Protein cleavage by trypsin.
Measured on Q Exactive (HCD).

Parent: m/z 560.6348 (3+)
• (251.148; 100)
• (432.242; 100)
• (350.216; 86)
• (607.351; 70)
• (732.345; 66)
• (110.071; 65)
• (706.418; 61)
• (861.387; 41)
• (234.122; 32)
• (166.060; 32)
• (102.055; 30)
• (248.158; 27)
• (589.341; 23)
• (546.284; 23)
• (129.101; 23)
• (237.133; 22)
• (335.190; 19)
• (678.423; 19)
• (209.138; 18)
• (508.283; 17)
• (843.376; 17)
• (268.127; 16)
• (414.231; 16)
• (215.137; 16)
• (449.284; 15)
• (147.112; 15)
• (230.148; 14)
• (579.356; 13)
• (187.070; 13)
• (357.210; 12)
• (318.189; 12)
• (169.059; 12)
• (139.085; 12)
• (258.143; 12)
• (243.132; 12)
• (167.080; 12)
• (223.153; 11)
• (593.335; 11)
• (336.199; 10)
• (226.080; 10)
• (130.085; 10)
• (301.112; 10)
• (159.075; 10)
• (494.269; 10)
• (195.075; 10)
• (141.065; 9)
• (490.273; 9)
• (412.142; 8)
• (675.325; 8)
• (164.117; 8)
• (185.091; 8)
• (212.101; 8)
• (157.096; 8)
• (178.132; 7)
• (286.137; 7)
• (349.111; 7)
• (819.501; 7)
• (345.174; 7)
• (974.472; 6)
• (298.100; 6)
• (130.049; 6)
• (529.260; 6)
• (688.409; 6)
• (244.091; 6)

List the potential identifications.
IHVVTGVIEGENPSTK 99%

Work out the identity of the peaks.
102.055 = immonium E | 110.071 = immonium H | 129.101 = y1-H2O | 130.085 = y1-NH3 | 141.065 = internal-TG-H2O | 147.112 = y1 | 157.096 = internal-GV | 159.075 = internal-TG | 167.080 = internal-PS-H2O | 169.059 = internal-EG-H2O | 185.091 = internal-PS | 187.070 = internal-EG | 209.138 = internal-HV-CO | 212.101 = internal-NP | 215.137 = internal-IE-CO | 223.153 = a2 | 226.080 = internal-EN-H2O | 230.148 = y2-H2O | 237.133 = internal-HV | 243.132 = internal-IE | 244.091 = internal-EN | 248.158 = y2 | 251.148 = b2 | 258.143 = internal-VTG | 268.127 = internal-PST-H2O | 286.137 = internal-PST | 301.112 = internal-GEN | 335.190 = y3 | 336.199 = internal-HVV | 350.216 = b3 | 357.210 = internal-VVTG | 414.231 = y4-H2O | 432.242 = y4 | 449.284 = b4 | 529.260 = y5-NH3 | 546.284 = y5 | 579.356 = a6 | 589.341 = b6-H2O | 607.351 = b6 | 675.325 = y6 | 678.423 = a7 | 688.409 = b7-H2O | 706.418 = b7 | 732.345 = y7 | 819.501 = b8 | 843.376 = y8-H2O | 861.387 = y8 | 974.472 = y9

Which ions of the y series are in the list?
y1, y2, y3, y4, y5, y6, y7, y8 and y9.

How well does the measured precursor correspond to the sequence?
The computed m/z is 560.6369; the error is therefore -3.8 ppm.

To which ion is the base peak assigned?
m/z 251.148 is b2: the first 2 residues (IH), charge 1+.

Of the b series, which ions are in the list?
b2, b3, b4, b6, b7 and b8.